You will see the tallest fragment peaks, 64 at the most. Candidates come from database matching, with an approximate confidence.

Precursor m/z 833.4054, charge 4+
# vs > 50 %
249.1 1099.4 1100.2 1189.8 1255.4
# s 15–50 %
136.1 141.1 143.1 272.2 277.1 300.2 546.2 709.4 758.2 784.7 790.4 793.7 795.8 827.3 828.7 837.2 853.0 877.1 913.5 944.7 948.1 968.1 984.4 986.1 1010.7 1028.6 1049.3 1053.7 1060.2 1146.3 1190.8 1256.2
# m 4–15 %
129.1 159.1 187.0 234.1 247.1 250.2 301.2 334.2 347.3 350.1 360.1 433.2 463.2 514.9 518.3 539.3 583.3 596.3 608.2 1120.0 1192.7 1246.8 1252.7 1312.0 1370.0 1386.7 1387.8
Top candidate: IYGEMDIMSTATQHPAVVGDSVSETQHVLSK
Confidence: almost certain
Monoisotopic mass: 3329.5908 Da
Matched intensity: 35%
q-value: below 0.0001
Protein: Signal-induced proliferation-associated 1-like protein 2 (Sipa1l2, Q80TE4)
Measured neutral mass: 3329.592 Da
Order taken from the database: I1-Y2, M5-D6, T10-A11, T12-H14, A16-V18, G19-D20, S21-V22, S23-Q26, H27-V28, S30-K31
Fragment annotation: 129.1 y1-H2O+; 136.1 imm(Y); 234.1 y2+; 249.1 a2+; 277.1 b2+; 334.2 b3+; 347.3 y3+; 463.2 b4+; 514.9 y9++; 583.3 y5+; 608.2 y11++; 709.4 b6+; 828.7 y16++; 837.2 y24+++; 877.1 y17++; 1028.6 y9+; 1060.2 y20++; 1146.3 y22++; 1189.8 y23++; 1255.4 y24++; 1312.0 y25++; 1386.7 y13+; 1387.8 y13+ isotope

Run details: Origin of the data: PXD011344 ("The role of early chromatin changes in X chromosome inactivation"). The sample under study is from Mus musculus. Experimental condition: strain: TX1072 female embryonic stem cell line or derived clone; material: embryonic stem cell nuclear extract; extract: anti-FLAG immunoprecipitation, on-bead digest. The digest was prepared with trypsin. Measured on Orbitrap Fusion (HCD). The fragment scans are low resolution (about ±0.5 m/z).